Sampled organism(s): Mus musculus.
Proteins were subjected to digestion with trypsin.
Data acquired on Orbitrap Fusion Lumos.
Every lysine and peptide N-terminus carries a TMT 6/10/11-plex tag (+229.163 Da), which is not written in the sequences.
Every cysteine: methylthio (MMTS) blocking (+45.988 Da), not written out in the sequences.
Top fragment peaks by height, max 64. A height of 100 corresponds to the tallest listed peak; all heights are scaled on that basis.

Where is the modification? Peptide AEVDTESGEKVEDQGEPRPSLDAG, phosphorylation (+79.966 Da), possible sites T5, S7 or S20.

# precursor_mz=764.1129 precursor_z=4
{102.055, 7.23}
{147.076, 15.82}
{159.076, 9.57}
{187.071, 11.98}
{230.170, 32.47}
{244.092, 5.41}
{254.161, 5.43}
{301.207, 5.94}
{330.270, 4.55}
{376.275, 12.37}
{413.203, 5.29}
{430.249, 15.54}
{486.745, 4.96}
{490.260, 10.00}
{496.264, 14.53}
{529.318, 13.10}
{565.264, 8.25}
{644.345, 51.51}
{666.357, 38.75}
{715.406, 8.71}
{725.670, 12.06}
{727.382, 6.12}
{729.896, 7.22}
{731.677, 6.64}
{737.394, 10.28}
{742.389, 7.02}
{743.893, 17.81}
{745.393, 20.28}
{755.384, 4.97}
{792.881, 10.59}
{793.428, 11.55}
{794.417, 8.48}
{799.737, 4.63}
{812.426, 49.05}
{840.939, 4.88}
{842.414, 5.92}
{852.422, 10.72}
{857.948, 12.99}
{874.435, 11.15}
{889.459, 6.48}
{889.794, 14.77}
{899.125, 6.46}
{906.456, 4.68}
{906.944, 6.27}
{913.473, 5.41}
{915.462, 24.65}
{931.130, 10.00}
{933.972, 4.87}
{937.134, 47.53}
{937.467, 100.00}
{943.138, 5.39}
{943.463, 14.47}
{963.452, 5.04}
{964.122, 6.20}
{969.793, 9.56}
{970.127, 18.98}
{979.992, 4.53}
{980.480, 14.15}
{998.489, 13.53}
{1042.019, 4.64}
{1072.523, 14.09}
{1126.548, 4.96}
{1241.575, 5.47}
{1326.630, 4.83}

The signal assigned to b5 at 745.393 and b6 at 874.435 is compatible with S7 and not with T5. The ion evidence from b10^2 at 792.881, y8 at 812.426 and y10 at 998.489 matches a modified S7 and not a modification on S20. S7 is the modified position, so the peptide reads AEVDTES(+79.97)GEKVEDQGEPRPSLDAG.

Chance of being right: 0.99
Peak assignments: 102.06 = immonium E, 147.08 = y2, 159.08 = internal GE-CO, 187.07 = internal GE, 230.17 = tag ion, 244.09 = y3-H2O, 254.16 = internal PR, 301.21 = b1, 413.20 = internal PSLD, 430.25 = b2, 529.32 = b3, 644.35 = b4, 666.36 = internal PRPSLD, 727.38 = b5-H2O, 743.89 = b10-H3PO4^2, 745.39 = b5, 792.88 = b10^2, 793.43 = b11-H3PO4^2, 794.42 = y8-H2O, 812.43 = y8, 842.41 = b11^2, 857.95 = b12-H3PO4^2, 874.44 = b6, 906.94 = b12^2, 915.46 = b13-H3PO4^2, 943.46 = b7-H3PO4, 969.79 = b22^3, 970.13 = b22^3 M+1, 980.48 = y10-H2O, 998.49 = y10, 1072.52 = b16-H3PO4^2, 1126.55 = y11, 1241.58 = y12